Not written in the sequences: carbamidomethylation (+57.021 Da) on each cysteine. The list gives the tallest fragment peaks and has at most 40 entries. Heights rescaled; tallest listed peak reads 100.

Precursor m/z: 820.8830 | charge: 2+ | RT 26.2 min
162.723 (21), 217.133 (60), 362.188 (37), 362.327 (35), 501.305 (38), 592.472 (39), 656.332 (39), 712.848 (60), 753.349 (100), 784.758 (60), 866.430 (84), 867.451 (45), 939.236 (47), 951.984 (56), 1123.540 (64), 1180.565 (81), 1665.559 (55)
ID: TDPFGEQIFAEGSSR [90%]
Mods: none
Precursor mass error: +2.2 ppm
Backbone bonds with an ion: 5 of 14
Measured neutral mass: 1639.751 Da
Order taken from the database: T1-D2, P3-F4, E6-Q7, F9-R15
Identified fragments:
753.349 → y7
866.430 → y8
1123.540 → y10
1180.565 → y11
712.848 → y13++

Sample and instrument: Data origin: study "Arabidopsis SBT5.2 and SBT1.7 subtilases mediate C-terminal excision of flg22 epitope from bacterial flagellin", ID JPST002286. The sample: organism: Arabidopsis thaliana; strain: Columbia; material: native 2D gel piece of submerged culture medium; genotype: wild type; medium: B5 liquid medium with 1% sucrose; extract: in-gel Lys-C/trypsin digest. Protease: trypsin. Precursors were fragmented using HCD; instrument: Q Exactive.